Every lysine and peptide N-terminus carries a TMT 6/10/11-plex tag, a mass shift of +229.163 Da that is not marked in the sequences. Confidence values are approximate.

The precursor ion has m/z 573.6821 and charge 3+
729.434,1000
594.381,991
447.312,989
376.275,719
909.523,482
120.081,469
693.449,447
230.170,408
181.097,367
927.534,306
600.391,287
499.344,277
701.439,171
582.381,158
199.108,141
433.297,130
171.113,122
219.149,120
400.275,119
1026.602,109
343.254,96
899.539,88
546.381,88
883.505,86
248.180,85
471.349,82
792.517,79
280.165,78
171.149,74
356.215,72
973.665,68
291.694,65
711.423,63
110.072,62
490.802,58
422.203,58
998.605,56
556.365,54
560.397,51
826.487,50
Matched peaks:
  376.28 y1
  447.31 y2
  594.38 y3
  693.45 y4
  792.52 y5
  343.25 b1
  400.28 b2
  499.34 b3
  600.39 b4
  729.43 b5
  826.49 b6
  927.53 b7
  1026.60 b8
  582.38 b4-H2O
  711.42 b5-H2O
  909.52 b7-H2O
  471.35 a3
  701.44 a5
  899.54 a7
  998.61 a8
  171.11 int(PT-CO)
  181.10 int(PT-H2O)
  199.11 int(PT)
  120.08 immonium F
  230.17 tag ion
Peptide: LGVTEPTVVFAK (0.99)
Calculated monoisotopic mass: 1718.0384 Da
Precursor error: -8.1 ppm
Share of listed intensity explained: 88%
Backbone bonds with an ion: 11 of 11
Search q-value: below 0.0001
Taxon: Equus caballus

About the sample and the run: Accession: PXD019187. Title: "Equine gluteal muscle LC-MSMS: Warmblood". Species of origin: Equus caballus. Experimental condition: strain: Warmblood; material: gluteus medius muscle; mixed groups: myofibrillar myopathy and control horses in one TMT10 set; extract: RIPA buffer protein extract, tryptic peptides. The digesting enzyme was trypsin. The data come from Q Exactive HF.